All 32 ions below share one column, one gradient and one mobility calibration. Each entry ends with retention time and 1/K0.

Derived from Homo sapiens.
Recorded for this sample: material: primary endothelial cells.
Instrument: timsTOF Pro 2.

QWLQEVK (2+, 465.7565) RT 22.8 min; 1/K0 = 0.840
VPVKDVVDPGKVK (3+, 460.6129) RT 15.7 min; 1/K0 = 0.776
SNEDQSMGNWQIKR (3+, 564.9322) RT 19.1 min; 1/K0 = 0.828
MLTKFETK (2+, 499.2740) RT 13.4 min; 1/K0 = 0.848
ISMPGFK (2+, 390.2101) RT 28.8 min; 1/K0 = 0.720
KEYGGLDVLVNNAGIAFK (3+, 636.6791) RT 51.2 min; 1/K0 = 0.839
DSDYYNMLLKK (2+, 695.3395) RT 32.3 min; 1/K0 = 0.993
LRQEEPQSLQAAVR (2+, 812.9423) RT 17.4 min; 1/K0 = 1.064
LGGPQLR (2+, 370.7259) RT 13.0 min; 1/K0 = 0.732
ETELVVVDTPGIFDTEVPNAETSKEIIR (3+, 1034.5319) RT 54.6 min; 1/K0 = 1.104
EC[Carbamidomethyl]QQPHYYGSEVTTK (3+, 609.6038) RT 11.9 min; 1/K0 = 0.902
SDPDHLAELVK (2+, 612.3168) RT 24.4 min; 1/K0 = 0.933
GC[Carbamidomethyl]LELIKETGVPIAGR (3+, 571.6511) RT 39.5 min; 1/K0 = 0.873
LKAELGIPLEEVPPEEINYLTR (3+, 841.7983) RT 56.0 min; 1/K0 = 0.965
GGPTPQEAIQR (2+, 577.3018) RT 12.8 min; 1/K0 = 0.882
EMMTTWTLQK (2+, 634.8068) RT 34.1 min; 1/K0 = 0.938
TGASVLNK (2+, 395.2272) RT 9.4 min; 1/K0 = 0.744
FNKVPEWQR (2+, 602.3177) RT 18.0 min; 1/K0 = 0.906
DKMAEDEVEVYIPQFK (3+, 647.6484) RT 47.5 min; 1/K0 = 0.894
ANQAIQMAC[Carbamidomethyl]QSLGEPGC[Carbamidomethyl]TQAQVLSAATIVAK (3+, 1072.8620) RT 52.4 min; 1/K0 = 1.122
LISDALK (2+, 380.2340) RT 19.4 min; 1/K0 = 0.750
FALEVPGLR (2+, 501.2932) RT 48.4 min; 1/K0 = 0.828
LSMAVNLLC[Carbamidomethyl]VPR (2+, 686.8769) RT 52.3 min; 1/K0 = 0.966
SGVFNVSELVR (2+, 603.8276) RT 45.9 min; 1/K0 = 0.903
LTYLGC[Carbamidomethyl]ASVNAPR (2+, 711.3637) RT 27.0 min; 1/K0 = 1.077
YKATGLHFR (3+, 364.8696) RT 13.2 min; 1/K0 = 0.746
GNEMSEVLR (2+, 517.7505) RT 20.8 min; 1/K0 = 0.858
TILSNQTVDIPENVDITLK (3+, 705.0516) RT 51.5 min; 1/K0 = 0.938
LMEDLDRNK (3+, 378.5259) RT 12.7 min; 1/K0 = 0.712
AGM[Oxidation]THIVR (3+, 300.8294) RT 6.5 min; 1/K0 = 0.662
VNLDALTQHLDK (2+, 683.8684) RT 33.7 min; 1/K0 = 0.994
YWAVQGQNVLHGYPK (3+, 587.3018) RT 32.4 min; 1/K0 = 0.902